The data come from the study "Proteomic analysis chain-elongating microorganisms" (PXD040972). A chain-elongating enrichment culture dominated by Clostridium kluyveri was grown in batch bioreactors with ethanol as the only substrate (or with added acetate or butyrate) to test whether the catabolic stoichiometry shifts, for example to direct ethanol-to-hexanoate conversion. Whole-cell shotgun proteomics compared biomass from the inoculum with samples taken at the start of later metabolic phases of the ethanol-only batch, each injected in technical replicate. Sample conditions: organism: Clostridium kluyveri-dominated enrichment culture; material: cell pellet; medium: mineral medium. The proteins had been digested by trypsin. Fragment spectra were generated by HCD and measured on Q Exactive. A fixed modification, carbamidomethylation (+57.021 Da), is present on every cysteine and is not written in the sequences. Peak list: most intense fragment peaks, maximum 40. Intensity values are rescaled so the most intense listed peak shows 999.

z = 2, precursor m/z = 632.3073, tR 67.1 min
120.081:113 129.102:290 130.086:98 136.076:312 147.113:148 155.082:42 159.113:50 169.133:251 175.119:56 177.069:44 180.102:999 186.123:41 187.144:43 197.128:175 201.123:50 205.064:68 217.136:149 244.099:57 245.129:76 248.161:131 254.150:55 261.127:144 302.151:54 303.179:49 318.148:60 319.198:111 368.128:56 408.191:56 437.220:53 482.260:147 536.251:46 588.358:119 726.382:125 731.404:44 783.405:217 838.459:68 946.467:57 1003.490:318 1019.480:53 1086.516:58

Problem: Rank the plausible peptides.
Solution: IM(+15.99)GYGPFYATK
Estimated confidence: 0.99
Could also be: nothing close

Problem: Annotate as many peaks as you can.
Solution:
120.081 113 immonium F
129.102 290 y1-H2O+
130.086 98 y1-NH3+
136.076 312 immonium Y
147.113 148 y1+
155.082 42 n/a
159.113 50 n/a
169.133 251 n/a
175.119 56 n/a
177.069 44 n/a
180.102 999 n/a
186.123 41 n/a
187.144 43 n/a
197.128 175 b2-CH4SO+
201.123 50 n/a
205.064 68 n/a
217.136 149 n/a
244.099 57 n/a
245.129 76 n/a
248.161 131 y2+
254.150 55 b3-CH4SO+
261.127 144 b2+
302.151 54 GPF internal
303.179 49 n/a
318.148 60 b3+
319.198 111 y3+
368.128 56 M(+15.99)GY internal
408.191 56 PFY internal
437.220 53 n/a
482.260 147 y4+
536.251 46 n/a
588.358 119 n/a
726.382 125 y6+
731.404 44 n/a
783.405 217 y7+
838.459 68 n/a
946.467 57 y8+
1003.490 318 y9+
1019.480 53 n/a
1086.516 58 n/a

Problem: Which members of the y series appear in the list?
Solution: y1, y2, y3, y4, y6, y7, y8 and y9.

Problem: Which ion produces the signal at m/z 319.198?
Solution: Assignment for m/z 319.198: y3+, i.e. the last 3 residues (ATK), charge 1+.